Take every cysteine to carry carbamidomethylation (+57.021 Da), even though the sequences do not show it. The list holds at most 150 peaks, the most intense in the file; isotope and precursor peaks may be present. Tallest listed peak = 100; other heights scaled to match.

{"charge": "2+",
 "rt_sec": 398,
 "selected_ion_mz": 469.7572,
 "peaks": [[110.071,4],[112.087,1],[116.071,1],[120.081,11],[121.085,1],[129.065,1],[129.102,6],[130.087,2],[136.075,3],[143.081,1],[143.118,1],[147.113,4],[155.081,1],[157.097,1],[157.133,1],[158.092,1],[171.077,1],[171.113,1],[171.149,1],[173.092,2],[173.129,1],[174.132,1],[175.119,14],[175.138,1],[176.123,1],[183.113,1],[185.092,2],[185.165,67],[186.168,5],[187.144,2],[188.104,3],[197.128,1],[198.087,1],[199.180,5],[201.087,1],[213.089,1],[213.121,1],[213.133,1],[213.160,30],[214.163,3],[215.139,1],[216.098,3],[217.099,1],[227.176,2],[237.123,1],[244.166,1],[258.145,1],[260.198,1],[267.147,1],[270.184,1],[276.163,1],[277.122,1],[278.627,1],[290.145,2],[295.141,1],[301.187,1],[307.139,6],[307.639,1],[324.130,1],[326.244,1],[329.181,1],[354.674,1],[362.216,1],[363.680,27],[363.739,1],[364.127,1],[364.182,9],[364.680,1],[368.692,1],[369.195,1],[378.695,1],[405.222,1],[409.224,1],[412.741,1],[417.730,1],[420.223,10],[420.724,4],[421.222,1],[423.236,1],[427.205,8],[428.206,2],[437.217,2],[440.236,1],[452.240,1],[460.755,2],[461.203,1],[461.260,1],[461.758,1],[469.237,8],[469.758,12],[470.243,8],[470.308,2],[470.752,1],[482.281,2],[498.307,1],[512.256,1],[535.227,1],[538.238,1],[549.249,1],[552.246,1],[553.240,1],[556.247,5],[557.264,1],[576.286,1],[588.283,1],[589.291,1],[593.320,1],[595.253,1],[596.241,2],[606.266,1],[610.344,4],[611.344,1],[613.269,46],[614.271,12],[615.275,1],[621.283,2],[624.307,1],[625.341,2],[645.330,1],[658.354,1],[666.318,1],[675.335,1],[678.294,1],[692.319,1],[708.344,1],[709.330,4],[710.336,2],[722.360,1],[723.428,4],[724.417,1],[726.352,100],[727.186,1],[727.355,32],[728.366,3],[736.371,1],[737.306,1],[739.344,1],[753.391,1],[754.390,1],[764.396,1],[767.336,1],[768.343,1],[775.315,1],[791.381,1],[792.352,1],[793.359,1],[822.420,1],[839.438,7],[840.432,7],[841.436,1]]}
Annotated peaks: 175.119 y1 +R, 290.145 y2 +D, 427.205 y3 +H, 556.247 y4 +E, 278.627 y4++, 613.269 y5 +G, 307.139 y5++, 726.352 y6 +L, 363.680 y6++, 839.438 y7 +I, 420.223 y7++, 213.160 b2 +VI, 326.244 b3 +L, 764.396 b7, 158.092 y1-NH3, 538.238 y4-H2O, 595.253 y5-H2O, 596.241 y5-NH3, 708.344 y6-H2O, 709.330 y6-NH3, 354.674 y6-H2O++, 185.165 a2, 460.755 prec-H2O++, 469.758 prec++, 143.118 int LG-CO, 171.113 int LG, 199.180 int IL-CO, 227.176 int IL, 324.130 int GEH, 437.217 int LGEH, 110.071 Imm-H, 112.087 Imm-R-NH3, 176.123 y1 isotope, 186.168 a2 isotope, 214.163 b2 isotope, 307.639 y5++ isotope, 364.182 y6++ isotope, 364.680 y6++ 2nd isotope, 420.724 y7++ isotope, 428.206 y3 isotope, 461.260 prec-H2O++ isotope, 461.758 prec-H2O++ 2nd isotope, 614.271 y5 isotope, 615.275 y5 2nd isotope, 710.336 y6-NH3 isotope, 727.355 y6 isotope
What it could be:
* VILGEHDR (0.99)
Calculated monoisotopic mass: 937.4981 Da | Bonds covered: 7 of 7 | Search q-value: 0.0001 | Order taken from the database: none

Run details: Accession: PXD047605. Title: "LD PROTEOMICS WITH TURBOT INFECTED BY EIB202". Taxon: Scophthalmus maximus. The sample: material: liver lipid droplets; time: 48 hours post-injection; treatment: PBS injection (control). The protein sample was treated with trypsin for digestion. Instrument used: Q Exactive HF. Fragmentation used: HCD.